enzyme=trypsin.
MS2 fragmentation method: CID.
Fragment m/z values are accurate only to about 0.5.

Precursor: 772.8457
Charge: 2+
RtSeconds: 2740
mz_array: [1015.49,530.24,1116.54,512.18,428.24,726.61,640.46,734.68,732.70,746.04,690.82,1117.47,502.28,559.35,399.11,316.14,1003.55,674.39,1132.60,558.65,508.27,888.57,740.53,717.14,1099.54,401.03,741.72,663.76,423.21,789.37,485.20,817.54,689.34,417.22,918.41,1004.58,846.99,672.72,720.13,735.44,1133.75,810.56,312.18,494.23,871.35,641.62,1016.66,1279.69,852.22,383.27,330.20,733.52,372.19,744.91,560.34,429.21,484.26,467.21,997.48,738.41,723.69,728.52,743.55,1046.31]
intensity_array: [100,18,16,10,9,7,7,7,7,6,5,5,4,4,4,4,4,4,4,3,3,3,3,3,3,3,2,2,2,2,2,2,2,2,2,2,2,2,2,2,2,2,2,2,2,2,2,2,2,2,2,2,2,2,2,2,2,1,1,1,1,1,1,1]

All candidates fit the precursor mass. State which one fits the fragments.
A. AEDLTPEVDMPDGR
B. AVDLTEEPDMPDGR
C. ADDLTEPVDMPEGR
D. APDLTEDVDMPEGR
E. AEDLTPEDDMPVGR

Which one? E, AEDLTPEDDMPVGR. Series b and y, matched ions: 10 for A, 1 for B, 0 for C, 1 for D and 13 for E.

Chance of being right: 99%
Peak identities: 316.14 (b3), 428.24 (y4), 502.28 (a5), 508.27 (y9++), 512.18 (b5-H2O), 530.24 (b5), 559.35 (y5), 560.34 (y5 isotope), 674.39 (y6), 789.37 (y7), 871.35 (b8), 918.41 (y8), 1015.49 (y9), 1016.66 (y9 isotope), 1116.54 (y10), 1117.47 (b10)